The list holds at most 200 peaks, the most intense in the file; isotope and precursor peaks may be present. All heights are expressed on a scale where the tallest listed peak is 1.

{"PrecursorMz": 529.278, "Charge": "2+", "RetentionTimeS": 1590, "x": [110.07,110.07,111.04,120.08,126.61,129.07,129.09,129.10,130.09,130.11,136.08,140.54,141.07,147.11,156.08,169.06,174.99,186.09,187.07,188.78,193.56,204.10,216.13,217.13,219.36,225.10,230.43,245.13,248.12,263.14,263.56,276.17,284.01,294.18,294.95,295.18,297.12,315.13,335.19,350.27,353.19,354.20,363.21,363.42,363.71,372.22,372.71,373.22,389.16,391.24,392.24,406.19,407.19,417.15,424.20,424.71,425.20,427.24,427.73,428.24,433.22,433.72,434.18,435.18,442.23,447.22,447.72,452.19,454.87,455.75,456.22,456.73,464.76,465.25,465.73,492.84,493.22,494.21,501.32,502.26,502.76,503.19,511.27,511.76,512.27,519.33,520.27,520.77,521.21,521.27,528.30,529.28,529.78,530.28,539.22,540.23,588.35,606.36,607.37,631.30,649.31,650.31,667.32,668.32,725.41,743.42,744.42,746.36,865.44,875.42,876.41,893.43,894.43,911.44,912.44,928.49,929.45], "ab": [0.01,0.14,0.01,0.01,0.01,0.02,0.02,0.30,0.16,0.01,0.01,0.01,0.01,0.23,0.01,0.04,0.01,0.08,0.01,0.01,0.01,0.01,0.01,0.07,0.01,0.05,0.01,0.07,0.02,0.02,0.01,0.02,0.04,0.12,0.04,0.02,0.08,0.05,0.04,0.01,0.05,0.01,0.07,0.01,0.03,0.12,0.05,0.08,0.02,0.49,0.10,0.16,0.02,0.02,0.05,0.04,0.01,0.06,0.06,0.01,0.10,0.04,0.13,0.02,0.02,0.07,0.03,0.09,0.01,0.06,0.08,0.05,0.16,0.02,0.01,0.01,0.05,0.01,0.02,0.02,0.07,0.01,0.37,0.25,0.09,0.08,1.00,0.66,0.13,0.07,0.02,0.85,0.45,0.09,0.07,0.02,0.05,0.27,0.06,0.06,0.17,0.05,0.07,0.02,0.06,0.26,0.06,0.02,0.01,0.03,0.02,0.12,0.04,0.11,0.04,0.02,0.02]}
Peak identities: 110.07 is imm(H); 120.08 is imm(F); 129.10 is y1-H2O; 130.09 is y1-NH3; 130.11 is y1-H2O M+1; 147.11 is y1; 169.06 is b2-H2O; 186.09 is int GQ; 187.07 is b2; 216.13 is int SK; 217.13 is int PF-CO; 225.10 is int HS; 245.13 is int PF; 276.17 is y2-H2O; 294.18 is y2; 295.18 is y2 M+1; 297.12 is b3-H2O; 315.13 is b3; 335.19 is int HSK-H2O; 353.19 is int HSK; 363.21 is y6-H2O++; 363.71 is y6-H2O++ M+1; 372.22 is y6++; 372.71 is y6++ M+1; 373.22 is y3-H2O; 391.24 is y3; 392.24 is y3 M+1; 424.20 is a4; 425.20 is a4 M+1; 427.24 is y7-H2O++; 427.73 is y7-NH3++; 428.24 is y7-NH3++ M+1; 434.18 is b4-H2O; 435.18 is b4-H2O M+1; 447.22 is b8-H2O++; 447.72 is b8-H2O++ M+1; 452.19 is b4; 455.75 is y8-H2O++; 456.22 is b8++; 456.73 is b8++ M+1; 464.76 is y8++; 501.32 is y4-H2O; 519.33 is y4; 520.27 is parent-H2O++; 520.77 is parent-H2O++ M+1; 521.21 is b5-H2O; 521.27 is parent-H2O++ M+2; 529.28 is parent++; 529.78 is parent++ M+1; 530.28 is parent++ M+2; 539.22 is b5; 588.35 is y5-H2O; 606.36 is y5; 607.37 is y5 M+1; 649.31 is b6-H2O; 650.31 is b6-H2O M+1; 667.32 is b6; 668.32 is b6 M+1; 725.41 is y6-H2O; 743.42 is y6; 744.42 is y6 M+1; 746.36 is b7-H2O; 893.43 is b8-H2O; 894.43 is b8-H2O M+1; 911.44 is b8; 928.49 is y8
Candidate: EGQHSKPFK (prob. 99%)
Chemical formula: C47H72N14O14; Share of listed intensity explained: 81%; Bond coverage: 8 of 8; Observed mass: 1056.541 Da

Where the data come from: The sample analysed here came from Homo sapiens. Fragmented using HCD.